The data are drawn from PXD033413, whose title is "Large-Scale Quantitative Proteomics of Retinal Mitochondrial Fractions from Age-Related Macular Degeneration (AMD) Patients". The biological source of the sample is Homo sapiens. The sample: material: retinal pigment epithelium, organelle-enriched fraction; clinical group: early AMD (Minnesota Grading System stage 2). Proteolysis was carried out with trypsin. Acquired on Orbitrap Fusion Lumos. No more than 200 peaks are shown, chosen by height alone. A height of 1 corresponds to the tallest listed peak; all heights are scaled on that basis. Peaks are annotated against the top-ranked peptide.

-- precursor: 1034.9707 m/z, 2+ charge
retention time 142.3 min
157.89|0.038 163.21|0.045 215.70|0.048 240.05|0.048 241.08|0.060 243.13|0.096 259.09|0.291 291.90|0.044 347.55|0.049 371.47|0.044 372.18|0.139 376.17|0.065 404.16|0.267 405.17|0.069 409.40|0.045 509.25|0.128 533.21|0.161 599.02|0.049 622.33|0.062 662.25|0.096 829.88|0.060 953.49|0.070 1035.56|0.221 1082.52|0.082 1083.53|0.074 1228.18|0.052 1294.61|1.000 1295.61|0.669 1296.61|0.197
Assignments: 509.25 y4, 622.33 y5, 953.49 y8, 1082.52 y9, 1294.61 y11, 404.16 b3, 533.21 b4, 662.25 b5, 376.17 a3, 241.08 internal EE-H2O, 243.13 internal IE, 259.09 internal EE, 372.18 internal IEE, 405.17 b3 M+1, 1295.61 y11 M+1, 1296.61 y11 M+2
Candidate peptides:
1. C[Pyro-carbamidomethyl]FIEEIPDETMVIGNYR: 0.70
2. something else: 0.30
Measured neutral mass: 2067.927 Da